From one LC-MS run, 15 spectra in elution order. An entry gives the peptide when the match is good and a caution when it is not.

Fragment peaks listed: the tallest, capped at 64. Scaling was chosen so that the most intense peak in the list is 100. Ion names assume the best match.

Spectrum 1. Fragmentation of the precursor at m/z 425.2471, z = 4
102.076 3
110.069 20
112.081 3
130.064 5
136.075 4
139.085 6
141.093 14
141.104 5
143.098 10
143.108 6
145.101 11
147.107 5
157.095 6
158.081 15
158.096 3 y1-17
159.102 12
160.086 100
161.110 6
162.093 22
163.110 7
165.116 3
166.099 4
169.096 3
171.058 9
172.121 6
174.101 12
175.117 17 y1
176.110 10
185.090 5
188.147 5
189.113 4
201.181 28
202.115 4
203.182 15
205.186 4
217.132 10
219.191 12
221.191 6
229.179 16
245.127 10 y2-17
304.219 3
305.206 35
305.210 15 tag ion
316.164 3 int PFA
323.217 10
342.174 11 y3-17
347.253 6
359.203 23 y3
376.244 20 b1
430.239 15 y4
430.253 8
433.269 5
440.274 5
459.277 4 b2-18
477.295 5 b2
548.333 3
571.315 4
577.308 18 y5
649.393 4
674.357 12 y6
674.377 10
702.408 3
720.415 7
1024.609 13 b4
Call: [+304.2054]-ATK[+304.2054]DPFAPSR
Confidence: 0.99

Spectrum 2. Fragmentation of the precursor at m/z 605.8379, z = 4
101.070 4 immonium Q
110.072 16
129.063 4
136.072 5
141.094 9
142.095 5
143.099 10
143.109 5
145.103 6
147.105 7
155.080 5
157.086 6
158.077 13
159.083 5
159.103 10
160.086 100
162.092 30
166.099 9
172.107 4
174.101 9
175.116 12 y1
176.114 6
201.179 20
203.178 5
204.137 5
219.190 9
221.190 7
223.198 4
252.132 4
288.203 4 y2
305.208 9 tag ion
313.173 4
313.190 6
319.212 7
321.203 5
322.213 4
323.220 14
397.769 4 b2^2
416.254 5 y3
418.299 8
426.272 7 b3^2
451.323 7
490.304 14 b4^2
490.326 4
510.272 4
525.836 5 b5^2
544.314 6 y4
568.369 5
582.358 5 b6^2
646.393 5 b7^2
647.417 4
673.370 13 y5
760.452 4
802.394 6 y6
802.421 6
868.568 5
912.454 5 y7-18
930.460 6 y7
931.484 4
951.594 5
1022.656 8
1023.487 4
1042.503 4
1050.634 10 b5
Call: [+304.2054]-GK[+304.2054]GQALQAQQEEQQLR
Confidence: 0.99

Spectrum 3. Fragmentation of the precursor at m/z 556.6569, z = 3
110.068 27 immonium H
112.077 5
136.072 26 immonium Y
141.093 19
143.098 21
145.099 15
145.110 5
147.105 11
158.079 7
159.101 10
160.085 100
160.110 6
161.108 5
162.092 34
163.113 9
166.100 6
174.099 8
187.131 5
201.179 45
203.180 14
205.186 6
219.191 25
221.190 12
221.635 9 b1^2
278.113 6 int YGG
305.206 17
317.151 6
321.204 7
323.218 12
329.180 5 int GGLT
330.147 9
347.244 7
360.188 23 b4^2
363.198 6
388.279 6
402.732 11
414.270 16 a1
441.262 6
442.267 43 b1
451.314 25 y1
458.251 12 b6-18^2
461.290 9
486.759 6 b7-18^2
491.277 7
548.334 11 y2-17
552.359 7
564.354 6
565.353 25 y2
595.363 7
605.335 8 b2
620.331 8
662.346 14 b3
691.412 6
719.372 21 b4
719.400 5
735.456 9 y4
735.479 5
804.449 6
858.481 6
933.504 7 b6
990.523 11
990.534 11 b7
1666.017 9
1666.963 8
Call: [+304.2054]-HYGGLTGLNK[+304.2054]
Confidence: 0.99

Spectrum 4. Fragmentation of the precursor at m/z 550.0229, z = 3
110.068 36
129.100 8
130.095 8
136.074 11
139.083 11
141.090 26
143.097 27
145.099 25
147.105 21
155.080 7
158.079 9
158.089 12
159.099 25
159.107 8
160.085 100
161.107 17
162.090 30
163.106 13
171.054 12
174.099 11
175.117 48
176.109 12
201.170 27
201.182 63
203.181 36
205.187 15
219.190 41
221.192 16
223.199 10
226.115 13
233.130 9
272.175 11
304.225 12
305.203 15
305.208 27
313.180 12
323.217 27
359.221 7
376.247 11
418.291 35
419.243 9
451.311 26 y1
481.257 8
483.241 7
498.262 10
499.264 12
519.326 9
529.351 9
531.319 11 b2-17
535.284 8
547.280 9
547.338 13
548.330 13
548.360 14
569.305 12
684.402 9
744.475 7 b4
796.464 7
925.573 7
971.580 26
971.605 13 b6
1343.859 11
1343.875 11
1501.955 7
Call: [+304.2054]-SRPVINILK[+304.2054]
Confidence: 0.90

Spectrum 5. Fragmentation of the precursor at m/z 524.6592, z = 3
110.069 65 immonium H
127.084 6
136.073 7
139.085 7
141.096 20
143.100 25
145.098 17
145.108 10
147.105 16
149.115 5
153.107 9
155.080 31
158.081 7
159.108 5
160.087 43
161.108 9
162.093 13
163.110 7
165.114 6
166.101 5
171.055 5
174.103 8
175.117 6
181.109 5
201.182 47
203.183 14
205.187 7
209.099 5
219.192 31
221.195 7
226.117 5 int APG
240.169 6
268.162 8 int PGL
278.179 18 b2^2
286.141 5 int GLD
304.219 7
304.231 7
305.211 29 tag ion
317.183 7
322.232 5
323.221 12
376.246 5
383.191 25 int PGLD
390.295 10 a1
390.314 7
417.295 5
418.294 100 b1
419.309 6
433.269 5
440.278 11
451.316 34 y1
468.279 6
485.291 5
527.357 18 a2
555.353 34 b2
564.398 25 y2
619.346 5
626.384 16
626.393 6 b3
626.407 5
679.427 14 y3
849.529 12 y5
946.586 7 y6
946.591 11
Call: [+304.2054]-LHAPGLDLK[+304.2054]
Confidence: 0.99

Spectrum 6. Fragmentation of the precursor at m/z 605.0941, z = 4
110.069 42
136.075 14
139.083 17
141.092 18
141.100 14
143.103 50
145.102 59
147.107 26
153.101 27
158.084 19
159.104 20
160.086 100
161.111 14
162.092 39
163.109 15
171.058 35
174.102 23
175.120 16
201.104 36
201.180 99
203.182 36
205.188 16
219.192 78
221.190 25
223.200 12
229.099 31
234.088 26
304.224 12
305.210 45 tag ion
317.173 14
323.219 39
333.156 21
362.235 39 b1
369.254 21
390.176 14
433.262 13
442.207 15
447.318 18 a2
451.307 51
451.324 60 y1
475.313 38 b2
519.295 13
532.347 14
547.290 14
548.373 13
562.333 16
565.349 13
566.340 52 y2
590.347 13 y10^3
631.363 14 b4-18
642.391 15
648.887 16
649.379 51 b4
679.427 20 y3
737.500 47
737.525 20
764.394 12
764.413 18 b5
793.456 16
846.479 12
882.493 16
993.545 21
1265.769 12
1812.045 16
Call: [+304.2054]-GLSSDTK[+304.2054]PMVNLDK[+304.2054]
Confidence: 0.99

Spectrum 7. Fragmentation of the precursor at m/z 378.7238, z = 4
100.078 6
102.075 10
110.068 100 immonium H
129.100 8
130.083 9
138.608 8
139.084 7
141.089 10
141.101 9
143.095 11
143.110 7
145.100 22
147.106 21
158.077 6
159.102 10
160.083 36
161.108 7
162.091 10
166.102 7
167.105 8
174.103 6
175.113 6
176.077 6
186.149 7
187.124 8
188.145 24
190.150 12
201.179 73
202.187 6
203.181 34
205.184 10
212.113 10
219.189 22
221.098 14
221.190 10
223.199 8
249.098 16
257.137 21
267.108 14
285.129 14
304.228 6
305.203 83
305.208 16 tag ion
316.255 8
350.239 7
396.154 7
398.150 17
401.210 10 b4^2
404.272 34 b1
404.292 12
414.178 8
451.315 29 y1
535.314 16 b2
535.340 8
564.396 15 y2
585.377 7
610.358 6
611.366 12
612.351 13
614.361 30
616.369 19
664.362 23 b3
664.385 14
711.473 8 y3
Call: [+304.2054]-VMEHFIK[+304.2054]
Confidence: 0.90

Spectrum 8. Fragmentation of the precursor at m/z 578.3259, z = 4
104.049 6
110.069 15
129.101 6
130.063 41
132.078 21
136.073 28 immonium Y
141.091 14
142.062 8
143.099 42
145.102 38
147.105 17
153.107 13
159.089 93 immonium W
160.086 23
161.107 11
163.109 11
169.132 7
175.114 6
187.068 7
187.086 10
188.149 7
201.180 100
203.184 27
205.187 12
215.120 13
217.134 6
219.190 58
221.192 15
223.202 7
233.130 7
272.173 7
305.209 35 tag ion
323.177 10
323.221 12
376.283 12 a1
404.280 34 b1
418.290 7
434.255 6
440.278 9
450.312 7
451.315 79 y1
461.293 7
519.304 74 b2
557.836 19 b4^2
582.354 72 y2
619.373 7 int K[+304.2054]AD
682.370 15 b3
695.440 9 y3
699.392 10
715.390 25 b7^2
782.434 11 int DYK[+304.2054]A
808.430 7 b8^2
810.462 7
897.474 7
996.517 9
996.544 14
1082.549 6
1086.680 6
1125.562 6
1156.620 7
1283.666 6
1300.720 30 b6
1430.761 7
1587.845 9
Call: [+304.2054]-VDYK[+304.2054]ADEWLMK[+304.2054]
Confidence: 0.99

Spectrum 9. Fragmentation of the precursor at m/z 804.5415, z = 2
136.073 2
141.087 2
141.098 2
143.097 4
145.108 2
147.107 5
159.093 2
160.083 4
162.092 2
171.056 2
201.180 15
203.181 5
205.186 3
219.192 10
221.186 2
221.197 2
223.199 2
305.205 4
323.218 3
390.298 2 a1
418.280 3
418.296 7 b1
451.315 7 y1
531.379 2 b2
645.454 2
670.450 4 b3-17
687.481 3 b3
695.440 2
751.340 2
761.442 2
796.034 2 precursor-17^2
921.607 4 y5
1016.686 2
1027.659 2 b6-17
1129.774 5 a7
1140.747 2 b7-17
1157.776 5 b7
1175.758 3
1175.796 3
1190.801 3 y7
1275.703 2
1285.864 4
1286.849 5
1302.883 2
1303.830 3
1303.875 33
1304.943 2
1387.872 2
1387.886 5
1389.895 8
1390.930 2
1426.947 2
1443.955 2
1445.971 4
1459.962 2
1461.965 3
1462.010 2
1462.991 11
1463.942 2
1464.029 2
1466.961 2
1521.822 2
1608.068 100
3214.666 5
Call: [+304.2054]-LLRPLFIK[+304.2054]
Confidence: 0.80
Next best: [+304.2054]-IIRPIFLK[+304.2054] (prob. 0.10)

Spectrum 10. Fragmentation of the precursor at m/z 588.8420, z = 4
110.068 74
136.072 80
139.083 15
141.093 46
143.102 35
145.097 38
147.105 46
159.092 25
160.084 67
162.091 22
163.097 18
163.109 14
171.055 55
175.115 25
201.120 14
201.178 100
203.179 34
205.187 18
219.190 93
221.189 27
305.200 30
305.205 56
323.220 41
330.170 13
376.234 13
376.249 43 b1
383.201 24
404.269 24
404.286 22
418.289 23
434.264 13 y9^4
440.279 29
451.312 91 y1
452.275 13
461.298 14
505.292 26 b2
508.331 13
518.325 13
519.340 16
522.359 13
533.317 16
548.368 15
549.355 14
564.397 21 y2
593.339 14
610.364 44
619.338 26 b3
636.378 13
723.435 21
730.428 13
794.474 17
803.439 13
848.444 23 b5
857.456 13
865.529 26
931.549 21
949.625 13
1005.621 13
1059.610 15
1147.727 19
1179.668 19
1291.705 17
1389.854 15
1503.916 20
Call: [+304.2054]-AENTQFVK[+304.2054]DFLK[+304.2054]
Confidence: 0.90

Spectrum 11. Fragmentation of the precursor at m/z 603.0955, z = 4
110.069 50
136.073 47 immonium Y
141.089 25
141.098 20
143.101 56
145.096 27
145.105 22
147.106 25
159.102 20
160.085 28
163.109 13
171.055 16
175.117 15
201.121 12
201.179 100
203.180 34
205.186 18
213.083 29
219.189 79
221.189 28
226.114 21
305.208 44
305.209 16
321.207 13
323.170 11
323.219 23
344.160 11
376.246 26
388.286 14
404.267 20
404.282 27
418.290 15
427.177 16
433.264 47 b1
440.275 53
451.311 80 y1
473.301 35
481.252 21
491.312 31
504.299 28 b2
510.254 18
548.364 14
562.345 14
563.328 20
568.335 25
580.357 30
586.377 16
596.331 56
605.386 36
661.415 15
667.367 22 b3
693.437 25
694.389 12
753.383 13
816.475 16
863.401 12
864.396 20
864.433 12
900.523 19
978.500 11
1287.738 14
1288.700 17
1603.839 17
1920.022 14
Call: [+304.2054]-QAYIDK[+304.2054]LEELM[+15.9949]K[+304.2054]
Confidence: 0.90

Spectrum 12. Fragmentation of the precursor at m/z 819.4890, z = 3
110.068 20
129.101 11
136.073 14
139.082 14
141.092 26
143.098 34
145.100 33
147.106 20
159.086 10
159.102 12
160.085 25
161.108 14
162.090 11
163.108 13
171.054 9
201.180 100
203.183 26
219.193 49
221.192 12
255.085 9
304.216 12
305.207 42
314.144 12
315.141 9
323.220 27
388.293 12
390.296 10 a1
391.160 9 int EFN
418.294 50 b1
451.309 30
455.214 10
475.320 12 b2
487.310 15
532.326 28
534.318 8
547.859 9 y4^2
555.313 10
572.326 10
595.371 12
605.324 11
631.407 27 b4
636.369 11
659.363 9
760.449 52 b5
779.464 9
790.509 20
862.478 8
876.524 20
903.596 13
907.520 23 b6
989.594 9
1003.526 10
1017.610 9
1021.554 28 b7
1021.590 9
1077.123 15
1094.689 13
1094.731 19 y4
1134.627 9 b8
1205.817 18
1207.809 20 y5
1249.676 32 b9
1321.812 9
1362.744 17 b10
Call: [+304.2054]-LGGVEFNIDLPNK[+304.2054]K[+304.2054]
Confidence: 0.99

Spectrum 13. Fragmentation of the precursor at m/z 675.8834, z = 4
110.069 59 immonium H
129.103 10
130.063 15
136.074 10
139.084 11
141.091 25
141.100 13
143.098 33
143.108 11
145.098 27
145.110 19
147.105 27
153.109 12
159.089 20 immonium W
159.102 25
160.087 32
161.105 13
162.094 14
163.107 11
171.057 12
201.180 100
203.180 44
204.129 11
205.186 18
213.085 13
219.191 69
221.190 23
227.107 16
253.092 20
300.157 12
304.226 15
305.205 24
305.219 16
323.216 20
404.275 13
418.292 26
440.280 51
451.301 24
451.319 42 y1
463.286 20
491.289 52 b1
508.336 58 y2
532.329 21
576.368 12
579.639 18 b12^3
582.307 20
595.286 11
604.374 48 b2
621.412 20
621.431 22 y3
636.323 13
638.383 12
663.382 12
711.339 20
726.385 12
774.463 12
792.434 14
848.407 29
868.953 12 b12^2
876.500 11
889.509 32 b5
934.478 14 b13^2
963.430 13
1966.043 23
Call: [+304.2054]-WLAVDHENVRPDMVLLGK[+304.2054]
Confidence: 0.90

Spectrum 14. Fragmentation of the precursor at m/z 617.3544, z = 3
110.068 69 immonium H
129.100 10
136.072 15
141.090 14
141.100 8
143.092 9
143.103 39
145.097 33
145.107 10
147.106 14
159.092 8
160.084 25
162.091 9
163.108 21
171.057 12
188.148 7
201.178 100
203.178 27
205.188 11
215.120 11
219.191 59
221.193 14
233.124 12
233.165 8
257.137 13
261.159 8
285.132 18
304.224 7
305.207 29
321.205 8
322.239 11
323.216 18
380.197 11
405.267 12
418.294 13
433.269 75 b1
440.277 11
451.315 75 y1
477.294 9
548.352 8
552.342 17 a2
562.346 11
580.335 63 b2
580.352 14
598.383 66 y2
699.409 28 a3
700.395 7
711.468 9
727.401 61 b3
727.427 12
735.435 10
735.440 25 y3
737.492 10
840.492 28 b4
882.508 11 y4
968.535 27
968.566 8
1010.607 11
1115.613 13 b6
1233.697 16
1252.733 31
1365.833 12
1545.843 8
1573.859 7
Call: [+304.2054]-QFFLQFHFK[+304.2054]
Confidence: 0.99

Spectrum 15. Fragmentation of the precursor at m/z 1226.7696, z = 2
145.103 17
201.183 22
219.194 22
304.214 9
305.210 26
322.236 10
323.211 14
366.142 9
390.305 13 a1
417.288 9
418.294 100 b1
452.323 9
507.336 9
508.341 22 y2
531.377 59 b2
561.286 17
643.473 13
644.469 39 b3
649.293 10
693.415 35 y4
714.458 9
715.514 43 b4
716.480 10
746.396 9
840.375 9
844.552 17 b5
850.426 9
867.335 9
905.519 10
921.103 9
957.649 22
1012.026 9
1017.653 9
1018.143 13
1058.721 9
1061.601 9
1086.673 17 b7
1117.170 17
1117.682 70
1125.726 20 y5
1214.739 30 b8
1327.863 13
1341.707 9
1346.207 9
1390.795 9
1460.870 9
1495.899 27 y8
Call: [+304.2054]-ILLAELEQLK[+304.2054]GQGK[+304.2054]
Confidence: 0.99

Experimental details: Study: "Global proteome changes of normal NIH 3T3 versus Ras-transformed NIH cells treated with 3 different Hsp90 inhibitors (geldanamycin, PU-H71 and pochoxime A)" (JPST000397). The sample comes from Mus musculus. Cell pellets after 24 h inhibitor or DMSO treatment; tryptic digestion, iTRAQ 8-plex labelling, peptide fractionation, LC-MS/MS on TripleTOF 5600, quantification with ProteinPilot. Recorded for this sample: material: cultured fibroblast cells; time: 24 h treatment; medium: DMEM with 10% fetal bovine serum; mixed in run: normal NIH-3T3 and Ras-transformed NIH-3T3 cells treated with vehicle (DMSO), geldanamycin, PU-H71 or pochoxime A. The peptides result from digestion with trypsin. Instrument | TripleTOF 5600.